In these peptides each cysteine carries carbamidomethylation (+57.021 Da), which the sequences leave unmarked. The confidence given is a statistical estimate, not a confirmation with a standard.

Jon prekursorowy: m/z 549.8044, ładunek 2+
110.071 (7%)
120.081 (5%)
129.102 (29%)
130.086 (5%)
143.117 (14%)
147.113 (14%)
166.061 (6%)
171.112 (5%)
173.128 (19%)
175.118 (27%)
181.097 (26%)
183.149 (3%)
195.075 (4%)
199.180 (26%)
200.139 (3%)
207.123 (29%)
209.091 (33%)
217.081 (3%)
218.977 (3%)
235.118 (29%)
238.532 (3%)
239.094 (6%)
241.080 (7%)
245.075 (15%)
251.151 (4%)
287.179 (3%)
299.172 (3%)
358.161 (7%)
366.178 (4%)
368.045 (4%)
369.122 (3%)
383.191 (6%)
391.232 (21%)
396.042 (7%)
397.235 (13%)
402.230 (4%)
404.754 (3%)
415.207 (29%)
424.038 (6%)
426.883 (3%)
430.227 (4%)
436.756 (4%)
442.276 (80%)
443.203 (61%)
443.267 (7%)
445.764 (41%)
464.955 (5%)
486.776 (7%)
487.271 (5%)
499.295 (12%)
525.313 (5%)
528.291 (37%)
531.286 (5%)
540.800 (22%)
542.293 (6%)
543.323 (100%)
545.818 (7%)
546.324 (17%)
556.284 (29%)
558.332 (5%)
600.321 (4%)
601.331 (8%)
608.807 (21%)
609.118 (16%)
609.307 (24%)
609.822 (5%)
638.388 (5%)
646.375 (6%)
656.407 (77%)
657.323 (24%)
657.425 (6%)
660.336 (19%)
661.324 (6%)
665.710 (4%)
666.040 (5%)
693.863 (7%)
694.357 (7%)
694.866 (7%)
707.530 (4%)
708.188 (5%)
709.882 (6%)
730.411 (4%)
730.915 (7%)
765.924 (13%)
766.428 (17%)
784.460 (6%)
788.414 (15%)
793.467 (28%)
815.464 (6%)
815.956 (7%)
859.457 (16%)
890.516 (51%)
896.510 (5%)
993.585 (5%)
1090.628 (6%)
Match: [-17.0265]-QPPHLTPGIR
ID confidence: 0.99
Not ruled out: none in contention
Mods: cyclisation to pyroglutamate on the N-terminus | Calculated monoisotopic mass: 1097.5982 Da | Explained intensity: 56% | Protein match: Phosphoserine phosphatase (PSPH, P78330) | Residues the ladder does not order: Q1-P2, P7-I9
Fragment matches: 175.12 [y1]; 442.28 [y4]; 543.32 [y5]; 656.41 [y6]; 793.47 [y7]; 397.24 [y7²⁺]; 890.52 [y8]; 445.76 [y8²⁺]; 209.09 [b2]; 443.20 [b4]; 556.28 [b5]; 525.31 [y5-H2O]; 638.39 [y6-H2O]; 436.76 [y8-H2O²⁺]; 181.10 [a2]; 415.21 [a4]; 528.29 [a5]; 540.80 [p-H2O²⁺]; 143.12 [internal-GI-CO]; 171.11 [internal-GI]; 207.12 [internal-PH-CO]; 235.12 [internal-PH]; 251.15 [internal-HL]; 110.07 [imm. H]

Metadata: Material from Homo sapiens was analysed. Fragmented using HCD.